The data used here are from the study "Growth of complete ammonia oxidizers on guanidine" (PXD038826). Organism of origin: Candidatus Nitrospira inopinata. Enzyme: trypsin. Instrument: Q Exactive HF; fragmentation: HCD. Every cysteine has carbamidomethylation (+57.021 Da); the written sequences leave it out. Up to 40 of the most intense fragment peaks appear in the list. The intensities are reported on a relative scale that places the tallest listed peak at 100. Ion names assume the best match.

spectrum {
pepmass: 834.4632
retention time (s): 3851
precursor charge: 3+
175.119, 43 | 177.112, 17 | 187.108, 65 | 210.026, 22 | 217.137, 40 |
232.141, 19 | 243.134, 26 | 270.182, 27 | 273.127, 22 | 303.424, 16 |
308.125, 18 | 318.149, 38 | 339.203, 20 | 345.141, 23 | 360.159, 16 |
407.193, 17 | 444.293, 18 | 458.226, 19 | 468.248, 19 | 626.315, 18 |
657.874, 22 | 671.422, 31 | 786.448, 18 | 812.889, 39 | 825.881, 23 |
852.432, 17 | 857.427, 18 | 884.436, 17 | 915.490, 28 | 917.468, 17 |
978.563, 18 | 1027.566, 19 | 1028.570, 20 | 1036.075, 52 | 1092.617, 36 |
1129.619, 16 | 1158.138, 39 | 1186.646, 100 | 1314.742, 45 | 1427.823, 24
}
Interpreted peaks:
175.119,y1
232.141,y2
444.293,y4
671.422,y6
786.448,y7
915.490,y8
1028.570,y9
1129.619,y10
1186.646,y11
1314.742,y12
657.874,y12^2
1427.823,y13
978.563,y18^2
1036.075,y19^2
1092.617,y20^2
1158.138,y21^2
187.108,b2
318.149,b3
1027.566,y19-17^2
243.134,int IE
270.182,int VLG
360.159,int MID
Candidate sequences:
#1 SVMIDSQLSLLKGTIEDNIVLGR [firm]
Modified residues: none
Elemental formula: C108H189N29O36S
Error: +4.3 ppm
Intensity explained: 65%
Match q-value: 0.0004
From protein: Putative ABC-type transport system, ATPase and permease component (NITINOP_0489, A0A0S4KQ57)
Location: 422-444
Species: Candidatus Nitrospira
Measured neutral mass: 2500.368 Da